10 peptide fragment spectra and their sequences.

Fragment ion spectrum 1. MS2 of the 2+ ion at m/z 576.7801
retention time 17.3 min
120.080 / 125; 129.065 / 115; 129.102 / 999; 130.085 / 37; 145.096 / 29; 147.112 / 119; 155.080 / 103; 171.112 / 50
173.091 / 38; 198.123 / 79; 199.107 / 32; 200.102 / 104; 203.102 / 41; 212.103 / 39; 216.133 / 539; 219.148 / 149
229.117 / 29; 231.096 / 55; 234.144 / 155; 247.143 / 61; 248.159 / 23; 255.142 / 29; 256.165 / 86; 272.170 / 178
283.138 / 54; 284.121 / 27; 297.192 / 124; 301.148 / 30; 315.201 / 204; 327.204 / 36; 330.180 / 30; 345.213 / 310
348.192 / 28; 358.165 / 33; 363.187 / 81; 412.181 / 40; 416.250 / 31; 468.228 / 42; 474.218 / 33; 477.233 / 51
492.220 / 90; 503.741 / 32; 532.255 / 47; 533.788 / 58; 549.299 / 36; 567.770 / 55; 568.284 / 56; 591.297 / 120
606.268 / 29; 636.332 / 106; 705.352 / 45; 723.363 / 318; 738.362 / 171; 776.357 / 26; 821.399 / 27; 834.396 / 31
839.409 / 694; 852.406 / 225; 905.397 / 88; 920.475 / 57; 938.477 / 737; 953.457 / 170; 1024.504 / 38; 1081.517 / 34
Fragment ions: y1 +K at 147.112, y2 +T at 248.159, y3 +P at 345.213, y5 +GF at 549.299, y6 +S at 636.332, y7 +S at 723.363, y8 +E at 852.406, y9 +T at 953.457, y9²⁺ at 477.233, y10 +A at 1024.504, y11 +G at 1081.517, b2 +AG at 129.065, b3 +A at 200.102, b4 +T at 301.148, b10 at 905.397, y1-H2O at 129.102, y1-NH3 at 130.085, y3-H2O at 327.204, y7-H2O at 705.352, y8-H2O at 834.396, y9-H2O²⁺ at 468.228, y10-H2O²⁺ at 503.741, y11-H2O²⁺ at 532.255, b4-H2O at 283.138, b5-H2O at 412.181, p-H2O²⁺ at 567.770, Imm-F at 120.080
Leading candidate: AGATESSGFPTK, probability 0.99
Share of listed intensity explained: 43%
Measured neutral mass: 1151.546 Da

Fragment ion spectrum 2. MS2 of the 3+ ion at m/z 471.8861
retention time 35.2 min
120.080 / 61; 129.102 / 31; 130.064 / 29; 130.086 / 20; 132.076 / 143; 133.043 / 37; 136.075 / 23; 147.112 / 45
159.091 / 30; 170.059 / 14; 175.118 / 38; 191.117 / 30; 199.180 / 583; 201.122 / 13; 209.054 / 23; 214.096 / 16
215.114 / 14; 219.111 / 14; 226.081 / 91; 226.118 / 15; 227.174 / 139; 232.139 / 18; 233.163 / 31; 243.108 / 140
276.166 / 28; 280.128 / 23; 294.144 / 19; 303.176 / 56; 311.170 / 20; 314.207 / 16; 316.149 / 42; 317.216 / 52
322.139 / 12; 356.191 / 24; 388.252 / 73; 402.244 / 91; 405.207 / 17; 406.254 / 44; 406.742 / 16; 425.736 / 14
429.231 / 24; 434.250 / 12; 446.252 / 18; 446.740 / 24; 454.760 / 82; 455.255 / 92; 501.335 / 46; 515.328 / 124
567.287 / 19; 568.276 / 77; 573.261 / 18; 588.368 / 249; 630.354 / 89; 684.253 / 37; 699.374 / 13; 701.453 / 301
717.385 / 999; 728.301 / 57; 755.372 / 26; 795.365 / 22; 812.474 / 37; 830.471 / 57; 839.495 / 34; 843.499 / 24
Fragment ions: y1 +R at 175.118, y2 +T at 276.166, y3 +E at 405.207, y4 +Y at 568.276, y5 +C(cam) at 728.301, b2 +AF at 219.111, b6 at 573.261, a2 at 191.117, Imm-F at 120.080, Imm-C(cam) at 133.043, Imm-Y at 136.075
Leading candidate: AFEPAGIC(cam)YETR, probability 0.90
Share of listed intensity explained: 9%
Measured neutral mass: 1412.636 Da

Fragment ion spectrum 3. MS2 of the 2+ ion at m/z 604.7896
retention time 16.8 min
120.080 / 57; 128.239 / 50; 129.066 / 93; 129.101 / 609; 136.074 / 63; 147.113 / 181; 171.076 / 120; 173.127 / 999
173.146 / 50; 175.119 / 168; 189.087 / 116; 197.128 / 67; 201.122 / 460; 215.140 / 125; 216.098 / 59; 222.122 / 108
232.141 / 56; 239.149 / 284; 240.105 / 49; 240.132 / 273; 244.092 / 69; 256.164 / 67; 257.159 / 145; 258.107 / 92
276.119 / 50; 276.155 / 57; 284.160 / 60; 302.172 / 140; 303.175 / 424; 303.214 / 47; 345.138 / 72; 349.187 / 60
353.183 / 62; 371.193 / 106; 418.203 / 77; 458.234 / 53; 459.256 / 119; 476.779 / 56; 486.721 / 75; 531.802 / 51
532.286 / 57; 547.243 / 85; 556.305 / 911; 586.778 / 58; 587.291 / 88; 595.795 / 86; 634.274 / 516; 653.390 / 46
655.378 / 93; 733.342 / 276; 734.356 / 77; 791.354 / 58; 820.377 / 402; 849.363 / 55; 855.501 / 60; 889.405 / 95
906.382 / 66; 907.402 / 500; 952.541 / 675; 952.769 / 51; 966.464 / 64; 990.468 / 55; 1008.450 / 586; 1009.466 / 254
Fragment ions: y1 +R at 175.119, y2 +Q at 303.175, y3 +D at 418.203, y4 +E at 547.243, y5 +S at 634.274, y6 +V at 733.342, y7 +S at 820.377, y8 +S at 907.402, y9 +T at 1008.450, b2 +SL at 201.122, b3 +T at 302.172, y8-H2O at 889.405, b3-H2O at 284.160, b4-H2O at 371.193, a2 at 173.127, internal-TS-H2O at 171.076, internal-TS at 189.087, internal-LT-H2O at 197.128, internal-LT at 215.140, internal-DQ-CO at 216.098, internal-DQ at 244.092, internal-TSS-H2O at 258.107, internal-TSS at 276.119
Leading candidate: SLTSSVSEDQR, probability 0.99
Share of listed intensity explained: 50%
Measured neutral mass: 1207.565 Da

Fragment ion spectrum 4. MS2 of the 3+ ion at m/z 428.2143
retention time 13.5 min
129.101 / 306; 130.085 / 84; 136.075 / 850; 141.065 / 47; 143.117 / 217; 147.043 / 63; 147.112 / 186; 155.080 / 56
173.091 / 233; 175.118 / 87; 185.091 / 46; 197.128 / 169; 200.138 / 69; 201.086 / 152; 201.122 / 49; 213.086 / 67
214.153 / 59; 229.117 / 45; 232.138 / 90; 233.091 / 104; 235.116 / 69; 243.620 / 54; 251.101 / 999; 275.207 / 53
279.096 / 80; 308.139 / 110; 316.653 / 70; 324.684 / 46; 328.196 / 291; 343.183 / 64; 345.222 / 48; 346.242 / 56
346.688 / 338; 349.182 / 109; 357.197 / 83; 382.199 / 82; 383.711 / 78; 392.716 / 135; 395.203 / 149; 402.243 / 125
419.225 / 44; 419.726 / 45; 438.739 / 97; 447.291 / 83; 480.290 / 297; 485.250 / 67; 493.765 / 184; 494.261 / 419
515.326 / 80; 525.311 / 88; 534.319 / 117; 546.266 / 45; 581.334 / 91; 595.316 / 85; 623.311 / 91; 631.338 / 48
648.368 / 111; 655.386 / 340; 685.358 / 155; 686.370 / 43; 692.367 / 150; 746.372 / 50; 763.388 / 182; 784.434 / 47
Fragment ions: y1 +K at 147.112, y2 +K at 275.207, y3 +A at 346.242, y4 +T at 447.291, y5 +S at 534.319, y6 +N at 648.368, y6²⁺ at 324.684, y7 +D at 763.388, y7²⁺ at 382.199, y8²⁺ +L at 438.739, b2 +DY at 279.096, y1-H2O at 129.101, y1-NH3 at 130.085, y6-NH3 at 631.338, y9-H2O²⁺ at 493.765, y9-NH3²⁺ at 494.261, a2 at 251.101, internal-TA-H2O at 155.080, internal-TA at 173.091, internal-AK at 200.138, internal-LD-CO at 201.122, internal-LD at 229.117, Imm-Y at 136.075
Leading candidate: DYQLDNSTAKK, probability 0.99
Share of listed intensity explained: 49%
Measured neutral mass: 1281.621 Da

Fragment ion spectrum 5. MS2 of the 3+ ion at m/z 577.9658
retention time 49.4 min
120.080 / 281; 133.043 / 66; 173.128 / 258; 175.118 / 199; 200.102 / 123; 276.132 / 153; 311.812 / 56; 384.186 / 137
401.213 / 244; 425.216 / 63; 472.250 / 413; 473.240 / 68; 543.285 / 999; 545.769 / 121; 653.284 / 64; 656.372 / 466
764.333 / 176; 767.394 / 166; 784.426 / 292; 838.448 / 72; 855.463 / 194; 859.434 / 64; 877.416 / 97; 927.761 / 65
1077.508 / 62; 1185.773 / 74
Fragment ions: y1 +R at 175.118, y3 +PE at 401.213, y4 +A at 472.250, y5 +A at 543.285, y6 +I at 656.372, y7 +Q at 784.426, y8 +A at 855.463, b6 at 764.333, b7 +I at 877.416, y3-NH3 at 384.186, y7-NH3 at 767.394, a2 at 173.128, internal-AQ at 200.102, internal-FQ at 276.132, Imm-F at 120.080, Imm-C(cam) at 133.043
Leading candidate: SLFQQC(cam)IAQIAAPER, probability 0.99
Share of listed intensity explained: 86%
Measured neutral mass: 1730.876 Da

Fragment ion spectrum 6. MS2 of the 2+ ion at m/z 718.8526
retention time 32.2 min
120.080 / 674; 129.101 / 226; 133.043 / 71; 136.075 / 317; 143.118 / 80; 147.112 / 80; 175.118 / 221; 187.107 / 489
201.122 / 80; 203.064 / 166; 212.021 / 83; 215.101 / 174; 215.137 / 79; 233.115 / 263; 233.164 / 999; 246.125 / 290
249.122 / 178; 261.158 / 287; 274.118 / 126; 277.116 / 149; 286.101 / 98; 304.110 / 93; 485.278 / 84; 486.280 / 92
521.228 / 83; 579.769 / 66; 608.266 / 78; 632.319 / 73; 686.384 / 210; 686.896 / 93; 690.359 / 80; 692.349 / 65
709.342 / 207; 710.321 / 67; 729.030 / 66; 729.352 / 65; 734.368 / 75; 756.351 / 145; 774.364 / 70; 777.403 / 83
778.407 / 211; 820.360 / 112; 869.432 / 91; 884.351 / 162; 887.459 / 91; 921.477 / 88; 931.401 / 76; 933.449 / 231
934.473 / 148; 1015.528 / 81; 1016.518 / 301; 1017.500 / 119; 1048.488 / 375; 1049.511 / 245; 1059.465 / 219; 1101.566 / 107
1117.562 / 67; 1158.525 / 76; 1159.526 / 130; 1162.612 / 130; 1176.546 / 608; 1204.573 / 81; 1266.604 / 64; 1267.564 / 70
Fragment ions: y2 +DV at 233.115, y8 at 933.449, y9 +D at 1048.488, y10 +Q at 1176.546, b2 +FI at 261.158, b7 at 887.459, b8 +E at 1016.518, b9 +T at 1117.562, b10 +S at 1204.573, y2-H2O at 215.101, y10-H2O at 1158.525, y10-NH3 at 1159.526, y10-H2O²⁺ at 579.769, a2 at 233.164, internal-SD at 203.064, Imm-F at 120.080
Leading candidate: FIQDNRLETSDV, probability 0.99
Share of listed intensity explained: 42%
Measured neutral mass: 1435.691 Da

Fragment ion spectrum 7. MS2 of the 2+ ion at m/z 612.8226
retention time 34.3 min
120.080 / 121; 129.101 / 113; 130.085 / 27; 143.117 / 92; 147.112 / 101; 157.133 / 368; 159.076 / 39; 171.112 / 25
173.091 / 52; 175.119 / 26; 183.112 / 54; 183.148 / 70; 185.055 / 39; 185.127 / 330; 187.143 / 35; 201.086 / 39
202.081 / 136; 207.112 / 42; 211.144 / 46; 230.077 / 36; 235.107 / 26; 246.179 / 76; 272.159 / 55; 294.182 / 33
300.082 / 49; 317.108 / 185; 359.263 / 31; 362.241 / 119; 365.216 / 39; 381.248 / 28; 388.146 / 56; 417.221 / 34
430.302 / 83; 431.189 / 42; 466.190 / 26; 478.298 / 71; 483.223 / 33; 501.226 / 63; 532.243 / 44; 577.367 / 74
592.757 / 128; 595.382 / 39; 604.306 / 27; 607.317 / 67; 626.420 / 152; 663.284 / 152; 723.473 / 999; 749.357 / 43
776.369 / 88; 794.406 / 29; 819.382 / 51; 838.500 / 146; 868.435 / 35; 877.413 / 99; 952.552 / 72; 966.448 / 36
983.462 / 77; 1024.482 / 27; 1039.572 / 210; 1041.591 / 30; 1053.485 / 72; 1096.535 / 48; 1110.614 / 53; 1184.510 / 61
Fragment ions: y1 +R at 175.119, y5 at 607.317, y7 +NF at 868.435, y8 +D at 983.462, y9 +L at 1096.535, y8-NH3 at 966.448, y8-H2O²⁺ at 483.223, p-NH3²⁺ at 604.306, Imm-F at 120.080
Leading candidate: KLDNFPTFSR, probability 0.90
Share of listed intensity explained: 8%
Measured neutral mass: 1223.631 Da

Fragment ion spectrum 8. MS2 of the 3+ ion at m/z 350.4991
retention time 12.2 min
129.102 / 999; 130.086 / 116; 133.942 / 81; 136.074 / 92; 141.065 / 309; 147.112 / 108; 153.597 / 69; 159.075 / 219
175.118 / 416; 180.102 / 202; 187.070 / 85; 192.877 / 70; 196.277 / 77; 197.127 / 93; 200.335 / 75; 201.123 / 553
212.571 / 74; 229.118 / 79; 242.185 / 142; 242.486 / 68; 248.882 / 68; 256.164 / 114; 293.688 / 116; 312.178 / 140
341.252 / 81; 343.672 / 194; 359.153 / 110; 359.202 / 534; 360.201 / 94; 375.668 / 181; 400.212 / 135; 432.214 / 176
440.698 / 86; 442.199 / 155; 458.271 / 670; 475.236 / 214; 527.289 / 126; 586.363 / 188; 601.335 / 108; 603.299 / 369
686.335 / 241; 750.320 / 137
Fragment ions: y1 +R at 175.118, y2 +H at 312.178, y3 +Y at 475.236, y4 +Q at 603.299, y5 +M(ox) at 750.320, y5²⁺ at 375.668, y6²⁺ +L at 432.214, b2 +AD at 187.070, y5-CH4SO at 686.335, y5-CH4SO²⁺ at 343.672, y6-CH4SO²⁺ at 400.212, a2 at 159.075, Imm-Y at 136.074
Leading candidate: ADLM(ox)QYHR, probability 0.99
Share of listed intensity explained: 32%
Measured neutral mass: 1048.475 Da

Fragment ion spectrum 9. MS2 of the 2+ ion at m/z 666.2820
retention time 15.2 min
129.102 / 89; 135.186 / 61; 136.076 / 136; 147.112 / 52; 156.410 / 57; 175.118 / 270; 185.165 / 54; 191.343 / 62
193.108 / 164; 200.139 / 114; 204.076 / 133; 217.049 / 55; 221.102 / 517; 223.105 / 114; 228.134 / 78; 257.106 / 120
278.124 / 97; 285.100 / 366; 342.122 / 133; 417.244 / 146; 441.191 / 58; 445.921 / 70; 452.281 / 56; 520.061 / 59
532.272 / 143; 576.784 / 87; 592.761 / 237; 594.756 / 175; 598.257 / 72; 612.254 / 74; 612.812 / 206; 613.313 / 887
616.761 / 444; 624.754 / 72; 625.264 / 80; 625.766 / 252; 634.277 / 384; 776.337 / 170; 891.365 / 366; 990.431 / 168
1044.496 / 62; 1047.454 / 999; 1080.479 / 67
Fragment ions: y1 +R at 175.118, y3 +LE at 417.244, y4 +D at 532.272, y6 +ED at 776.337, y7 +D at 891.365, y8 +V at 990.431, y9 +G at 1047.454, y10²⁺ +H at 592.761, b2 +M(ox)H at 285.100, b3 +G at 342.122, b4 +V at 441.191, b2-CH4SO at 221.102, b3-CH4SO at 278.124, a2 at 257.106, p-CH4SO²⁺ at 634.277
Leading candidate: M(ox)HGVDEDDLER, probability 0.99
Share of listed intensity explained: 52%
Measured neutral mass: 1330.549 Da

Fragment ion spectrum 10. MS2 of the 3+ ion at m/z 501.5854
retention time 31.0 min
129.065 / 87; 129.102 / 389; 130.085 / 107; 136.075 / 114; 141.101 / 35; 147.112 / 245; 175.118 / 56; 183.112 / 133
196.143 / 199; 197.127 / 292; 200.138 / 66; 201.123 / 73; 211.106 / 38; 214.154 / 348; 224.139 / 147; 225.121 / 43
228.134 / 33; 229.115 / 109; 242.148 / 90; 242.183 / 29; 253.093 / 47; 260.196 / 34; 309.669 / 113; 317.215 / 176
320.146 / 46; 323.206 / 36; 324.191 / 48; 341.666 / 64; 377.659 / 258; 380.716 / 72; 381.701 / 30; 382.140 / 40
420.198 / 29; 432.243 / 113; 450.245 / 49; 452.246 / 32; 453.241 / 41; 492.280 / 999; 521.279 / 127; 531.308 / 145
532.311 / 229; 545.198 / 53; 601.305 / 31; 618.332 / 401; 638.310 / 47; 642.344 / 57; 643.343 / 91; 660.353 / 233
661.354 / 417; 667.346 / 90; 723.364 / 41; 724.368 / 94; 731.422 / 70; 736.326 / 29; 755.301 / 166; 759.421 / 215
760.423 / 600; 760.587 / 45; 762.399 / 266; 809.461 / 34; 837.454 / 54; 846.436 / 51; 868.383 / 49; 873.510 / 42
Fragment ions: y1 +R at 175.118, y3 +QF at 450.245, y4 +A at 521.279, y5 +P at 618.332, y5²⁺ at 309.669, y6 +L at 731.422, y7 +D at 846.436, y10²⁺ +YEH at 638.310, b2 +QV at 228.134, y5-NH3 at 601.305, b2-NH3 at 211.106, b5-H2O²⁺ at 320.146, b6-NH3 at 755.301, b6-H2O²⁺ at 377.659, b7-NH3 at 868.383, a2 at 200.138, internal-YEHD at 545.198, Imm-Y at 136.075
Leading candidate: QVYEHDLPAQFR, probability 0.99
Share of listed intensity explained: 21%
Measured neutral mass: 1501.734 Da

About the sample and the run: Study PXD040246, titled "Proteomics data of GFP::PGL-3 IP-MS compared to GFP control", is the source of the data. The sample was obtained from Caenorhabditis elegans. Recorded for this sample: material: embryos; treatment: heat stress (26 °C); extract: GFP-Trap immunoprecipitation. Cleavage enzyme: trypsin. MS instrument: Orbitrap Exploris 480 | fragmentation: HCD.